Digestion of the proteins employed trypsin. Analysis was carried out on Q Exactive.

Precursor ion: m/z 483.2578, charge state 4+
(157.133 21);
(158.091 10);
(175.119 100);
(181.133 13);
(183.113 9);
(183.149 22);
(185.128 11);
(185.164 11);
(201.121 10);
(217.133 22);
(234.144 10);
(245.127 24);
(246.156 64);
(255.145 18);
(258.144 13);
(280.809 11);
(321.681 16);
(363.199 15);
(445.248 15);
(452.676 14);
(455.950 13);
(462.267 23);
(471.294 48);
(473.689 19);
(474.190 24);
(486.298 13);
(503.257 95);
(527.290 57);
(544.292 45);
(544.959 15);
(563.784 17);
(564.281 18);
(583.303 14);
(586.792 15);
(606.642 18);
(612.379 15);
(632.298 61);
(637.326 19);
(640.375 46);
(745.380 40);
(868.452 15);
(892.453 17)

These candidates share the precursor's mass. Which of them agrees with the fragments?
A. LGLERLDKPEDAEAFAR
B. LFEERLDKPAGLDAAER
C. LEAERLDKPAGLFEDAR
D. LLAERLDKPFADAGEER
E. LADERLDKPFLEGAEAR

Choice E (LADERLDKPFLEGAEAR).

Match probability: 99%
Peak labels: 175.119 [y1] | 503.257 [y5] | 246.156 [y2] | 632.298 [y6] | 544.292 [y14+++] | 745.380 [y7] | 245.127 [internal PF] | 217.133 [internal PF-CO] | 157.133 [a2] | 892.453 [y8] | 185.128 [b2] | 158.091 [y1-NH3]